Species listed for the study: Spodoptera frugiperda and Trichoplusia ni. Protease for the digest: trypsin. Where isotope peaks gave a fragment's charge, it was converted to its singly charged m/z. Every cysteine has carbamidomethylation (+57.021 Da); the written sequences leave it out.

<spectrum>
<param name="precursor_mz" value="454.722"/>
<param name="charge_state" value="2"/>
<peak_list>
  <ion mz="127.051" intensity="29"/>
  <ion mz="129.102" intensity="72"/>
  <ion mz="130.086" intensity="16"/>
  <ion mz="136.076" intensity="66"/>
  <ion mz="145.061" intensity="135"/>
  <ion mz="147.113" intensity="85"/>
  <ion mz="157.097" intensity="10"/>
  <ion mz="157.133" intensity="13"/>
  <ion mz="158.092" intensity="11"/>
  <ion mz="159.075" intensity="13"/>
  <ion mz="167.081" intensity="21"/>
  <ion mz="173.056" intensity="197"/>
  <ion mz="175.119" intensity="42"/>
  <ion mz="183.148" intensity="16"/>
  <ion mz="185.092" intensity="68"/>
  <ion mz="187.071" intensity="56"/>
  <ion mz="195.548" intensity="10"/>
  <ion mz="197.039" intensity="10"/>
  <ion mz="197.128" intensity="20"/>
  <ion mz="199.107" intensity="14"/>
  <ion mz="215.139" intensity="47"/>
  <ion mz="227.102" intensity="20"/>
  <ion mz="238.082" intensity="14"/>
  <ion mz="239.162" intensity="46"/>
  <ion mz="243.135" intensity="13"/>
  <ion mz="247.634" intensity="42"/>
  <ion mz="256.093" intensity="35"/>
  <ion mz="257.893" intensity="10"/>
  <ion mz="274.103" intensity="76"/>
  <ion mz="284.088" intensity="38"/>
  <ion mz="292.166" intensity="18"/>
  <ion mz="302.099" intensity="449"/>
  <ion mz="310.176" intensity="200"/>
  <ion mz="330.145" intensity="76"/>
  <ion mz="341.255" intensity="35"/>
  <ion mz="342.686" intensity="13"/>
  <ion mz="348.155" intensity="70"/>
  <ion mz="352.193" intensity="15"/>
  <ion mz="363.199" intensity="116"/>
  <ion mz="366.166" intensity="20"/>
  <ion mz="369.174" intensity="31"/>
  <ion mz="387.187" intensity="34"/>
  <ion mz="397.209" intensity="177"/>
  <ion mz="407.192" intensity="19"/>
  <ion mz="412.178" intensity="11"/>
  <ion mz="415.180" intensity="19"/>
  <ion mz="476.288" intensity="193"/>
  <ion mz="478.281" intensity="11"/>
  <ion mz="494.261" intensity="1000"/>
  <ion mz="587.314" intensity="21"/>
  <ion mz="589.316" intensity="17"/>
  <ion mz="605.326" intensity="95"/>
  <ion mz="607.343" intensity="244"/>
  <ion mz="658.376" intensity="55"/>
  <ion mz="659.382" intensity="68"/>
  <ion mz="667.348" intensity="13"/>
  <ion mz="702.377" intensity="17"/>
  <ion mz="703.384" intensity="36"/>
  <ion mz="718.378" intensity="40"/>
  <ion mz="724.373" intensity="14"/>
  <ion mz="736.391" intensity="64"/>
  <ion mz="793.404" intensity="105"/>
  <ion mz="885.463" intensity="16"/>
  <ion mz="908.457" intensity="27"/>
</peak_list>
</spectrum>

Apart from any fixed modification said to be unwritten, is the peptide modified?
Yes. Present: deamidation on N1.

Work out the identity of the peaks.
- y1 +K, 147.113
- y2 +Y, 310.176
- y3 +S, 397.209
- y4 +P, 494.261
- y4 2+, 247.634
- y5 +I, 607.343
- y6 +E, 736.391
- y7 +G, 793.404
- b2 +N(deam)G, 173.056
- b3 +E, 302.099
- b4 +I, 415.180
- y1-H2O, 129.102
- y1-NH3, 130.086
- y2-H2O, 292.166
- y6-H2O, 718.378
- b3-H2O, 284.088
- a2, 145.061
- a3, 274.103
- a4, 387.187
- int PS-CO, 157.097
- int GE-CO, 159.075
- int PS-H2O, 167.081
- int PS, 185.092
- int GE, 187.071
- int EI-CO, 215.139
- int EI, 243.135
- int PSY-H2O, 330.145
- int PSY, 348.155
- Y immonium, 136.076

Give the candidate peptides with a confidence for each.
N(deam)GEIPSYK
Confidence in the match: 99%